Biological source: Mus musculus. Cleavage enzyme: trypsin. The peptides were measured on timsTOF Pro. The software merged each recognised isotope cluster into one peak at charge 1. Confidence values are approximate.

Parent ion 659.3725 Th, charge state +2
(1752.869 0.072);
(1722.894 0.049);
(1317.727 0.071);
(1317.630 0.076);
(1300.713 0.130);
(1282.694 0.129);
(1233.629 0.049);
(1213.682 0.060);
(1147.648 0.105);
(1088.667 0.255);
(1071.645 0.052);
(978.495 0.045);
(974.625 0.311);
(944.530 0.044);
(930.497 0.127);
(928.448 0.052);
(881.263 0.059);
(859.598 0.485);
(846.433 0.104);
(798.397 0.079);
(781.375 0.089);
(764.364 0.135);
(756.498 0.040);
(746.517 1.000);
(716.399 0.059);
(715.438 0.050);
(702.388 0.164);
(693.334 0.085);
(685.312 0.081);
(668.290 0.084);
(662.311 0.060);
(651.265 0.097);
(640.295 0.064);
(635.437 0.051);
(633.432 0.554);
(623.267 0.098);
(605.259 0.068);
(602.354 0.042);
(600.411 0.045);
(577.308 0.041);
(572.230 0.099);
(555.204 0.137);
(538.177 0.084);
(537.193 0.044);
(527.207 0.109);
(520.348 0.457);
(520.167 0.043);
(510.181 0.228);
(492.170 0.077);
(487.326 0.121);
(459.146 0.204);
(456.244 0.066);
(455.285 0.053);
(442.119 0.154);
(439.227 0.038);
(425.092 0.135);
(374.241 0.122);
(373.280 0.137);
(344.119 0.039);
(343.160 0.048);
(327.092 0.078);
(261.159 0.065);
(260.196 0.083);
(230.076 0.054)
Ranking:
- DNNDLLLFILK, probability 0.99
Molecular formula: C61H100N14O18
Taxon: Mus musculus
Observed mass: 1316.730 Da
Ion assignments: {"b2": 230.076, "y2": 260.196, "internal LF": 261.159, "b3-NH3": 327.092, "internal NDL": 343.160, "b3": 344.119, "y3": 373.280, "internal LLF": 374.241, "b4-NH3": 442.119, "internal DLLL": 455.285, "internal NDLL": 456.244, "b4": 459.146, "internal LLLF": 487.326, "y4": 520.348, "b5-NH3": 555.204, "b5": 572.230, "y5": 633.432, "b6-NH3": 668.290, "b6": 685.312, "y6": 746.517, "b7-NH3": 781.375, "b7": 798.397, "y7": 859.598, "y8": 974.625, "y9-NH3": 1071.645, "y9": 1088.667}